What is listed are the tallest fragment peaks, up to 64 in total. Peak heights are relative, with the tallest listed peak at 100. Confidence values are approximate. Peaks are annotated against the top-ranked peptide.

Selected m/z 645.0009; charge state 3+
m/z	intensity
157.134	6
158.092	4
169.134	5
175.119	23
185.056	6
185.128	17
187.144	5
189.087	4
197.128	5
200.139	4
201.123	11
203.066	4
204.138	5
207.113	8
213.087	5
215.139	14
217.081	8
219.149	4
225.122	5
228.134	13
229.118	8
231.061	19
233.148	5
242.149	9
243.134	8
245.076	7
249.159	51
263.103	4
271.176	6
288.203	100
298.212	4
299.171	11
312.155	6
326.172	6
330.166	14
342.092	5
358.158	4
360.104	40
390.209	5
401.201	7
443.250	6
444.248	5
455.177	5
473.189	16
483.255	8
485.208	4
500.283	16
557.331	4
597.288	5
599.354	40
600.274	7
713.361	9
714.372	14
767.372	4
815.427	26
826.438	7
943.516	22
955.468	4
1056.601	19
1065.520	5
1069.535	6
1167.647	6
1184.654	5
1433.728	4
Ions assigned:
m/z 175.119: y(1) +R
m/z 288.203: y(2) +L
m/z 500.283: y(4) +PD
m/z 599.354: y(5) +V
m/z 714.372: y(6) +D
m/z 815.427: y(7) +T
m/z 943.516: y(8) +K
m/z 1056.601: y(9) +L
m/z 1184.654: y(10) +Q
m/z 1433.728: b(12)
m/z 158.092: y(1)-NH3
m/z 271.176: y(2)-NH3
m/z 483.255: y(4)-NH3
m/z 1167.647: y(10)-NH3
m/z 249.159: a(2)
m/z 169.134: internal VP-CO
m/z 189.087: internal TD-CO
m/z 197.128: internal VP
m/z 201.123: internal ID-CO
m/z 203.066: internal DD-CO
m/z 213.087: internal PD
m/z 215.139: internal EL-CO
m/z 217.081: internal TD
m/z 225.122: internal EL-H2O
m/z 229.118: internal ID
m/z 231.061: internal DD
m/z 242.149: internal LQ
m/z 243.134: internal EL
m/z 245.076: internal DE
m/z 312.155: internal DVP
m/z 326.172: internal PDL
m/z 342.092: internal DDE-H2O
m/z 358.158: internal DEL
m/z 360.104: internal DDE
m/z 444.248: internal KTDV
m/z 473.189: internal IDDE
Proposed peptides:
#1 YIDDELQLKTDVPDLR | almost certain
Molecular formula: C85H137N21O30
Monoisotopic mass: 1931.9840 Da
Share of listed intensity explained: 74%
Backbone bonds with an ion: 9 of 15
Source protein: Alpha-aminoadipate reductase (MMYC01_203516, A0A175W7A4)
Position in protein: 145-160
Protein's organism: Madurella mycetomatis
Residues the ladder does not order: Y1-L6, P13-D14

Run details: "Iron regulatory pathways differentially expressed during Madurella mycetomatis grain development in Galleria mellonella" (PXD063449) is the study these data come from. The material is from Madurella mycetomatis. Experimental condition: strain: MM55; material: mycelia; treatment: iron limitation; time: 7 days; medium: iron-deplete yeast nitrogen base with glucose and glutamine, pH 6.5; extract: SDS lysate, FASP tryptic digest. The protein sample was treated with trypsin for digestion. For these measurements the instrument was Q Exactive and fragmentation was done by HCD.